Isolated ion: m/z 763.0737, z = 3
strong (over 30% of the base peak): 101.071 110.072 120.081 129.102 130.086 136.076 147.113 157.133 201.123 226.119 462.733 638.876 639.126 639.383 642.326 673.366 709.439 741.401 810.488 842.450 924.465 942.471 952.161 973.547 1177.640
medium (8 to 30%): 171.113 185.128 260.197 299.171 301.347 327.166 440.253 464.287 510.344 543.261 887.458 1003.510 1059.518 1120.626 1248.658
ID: TPQICVVGSGPAGFYTAQHLLK
Est. probability: 90%
Chemical formula: C104H163N27O29S
Calculated mass: 2286.1831 Da
Matched intensity: 71%
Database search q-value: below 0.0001
Organism: Mus musculus
Fragment ions: 136.076: imm. Y | 973.547: y8 | 120.081: imm. F | 147.113: y1 | 810.488: y7 | 101.071: imm. Q | 226.119: internal-PQ | 1177.640: y10 | 129.102: y1-H2O | 924.465: y18^2+ | 642.326: b6 | 709.439: y6 | 130.086: y1-NH3 | 673.366: y12^2+ | 942.471: b10 | 110.072: imm. H | 741.401: b7 | 440.253: b4 | 510.344: y4 | 171.113: a2 | 1248.658: y11 | 1120.626: y9 | 327.166: b3 | 543.261: b5 | 299.171: a3 | 260.197: y2

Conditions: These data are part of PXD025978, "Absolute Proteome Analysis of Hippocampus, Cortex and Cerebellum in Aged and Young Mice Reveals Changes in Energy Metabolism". Sampled organism(s): Mus musculus. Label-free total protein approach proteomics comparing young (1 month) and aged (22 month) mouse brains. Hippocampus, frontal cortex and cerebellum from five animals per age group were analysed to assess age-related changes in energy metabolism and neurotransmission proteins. Sample details: strain: C57BL/10J; extract: SDS lysate, MED FASP LysC and trypsin digest. Digestion protease: trypsin. The peptide ions were fragmented by HCD; the mass spectrometer was Q Exactive HF.